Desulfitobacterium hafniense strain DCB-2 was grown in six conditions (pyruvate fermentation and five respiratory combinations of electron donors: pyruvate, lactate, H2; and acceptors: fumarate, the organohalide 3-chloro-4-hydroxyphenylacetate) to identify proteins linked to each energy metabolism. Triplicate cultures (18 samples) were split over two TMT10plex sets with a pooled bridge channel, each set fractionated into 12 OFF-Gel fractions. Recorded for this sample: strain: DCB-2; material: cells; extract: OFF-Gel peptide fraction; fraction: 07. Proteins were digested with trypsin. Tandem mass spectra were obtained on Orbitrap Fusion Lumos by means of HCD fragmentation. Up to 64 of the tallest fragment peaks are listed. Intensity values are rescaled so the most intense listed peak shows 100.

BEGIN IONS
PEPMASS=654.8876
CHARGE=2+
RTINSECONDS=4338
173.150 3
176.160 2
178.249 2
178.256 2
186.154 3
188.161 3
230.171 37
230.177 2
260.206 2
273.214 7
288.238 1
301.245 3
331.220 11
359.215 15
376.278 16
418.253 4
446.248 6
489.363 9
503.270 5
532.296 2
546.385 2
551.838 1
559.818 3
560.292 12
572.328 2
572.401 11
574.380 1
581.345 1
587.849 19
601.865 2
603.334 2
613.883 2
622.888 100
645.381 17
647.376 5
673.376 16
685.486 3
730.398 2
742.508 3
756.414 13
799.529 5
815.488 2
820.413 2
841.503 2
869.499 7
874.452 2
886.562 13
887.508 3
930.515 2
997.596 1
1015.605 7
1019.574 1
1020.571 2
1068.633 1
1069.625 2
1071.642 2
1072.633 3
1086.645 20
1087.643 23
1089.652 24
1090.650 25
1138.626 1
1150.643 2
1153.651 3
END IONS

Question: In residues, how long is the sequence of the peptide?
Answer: Residue count: 8.

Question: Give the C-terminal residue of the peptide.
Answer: Residue: lysine (K).

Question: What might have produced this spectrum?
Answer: (+229.16)-ESGGLM(+15.99)LK(+229.16) (very strong, 99%)

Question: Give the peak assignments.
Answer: prec-CH4SO++ (622.89), cleaved tag (230.17), a5 (645.38), y1 (376.28), b5 (673.38), b1 (359.22), y7-CH4SO (886.56), b6-CH4SO (756.41), b4 (560.29), a1 (331.22), y3-CH4SO (572.40), y2 (489.36), b7-CH4SO (869.50), b2 (446.25), b3 (503.27), y6-CH4SO (799.53), a2 (418.25), y5-CH4SO (742.51), y4-CH4SO (685.49), a4 (532.30), b6 (820.41)

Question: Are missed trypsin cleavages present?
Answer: No site was missed.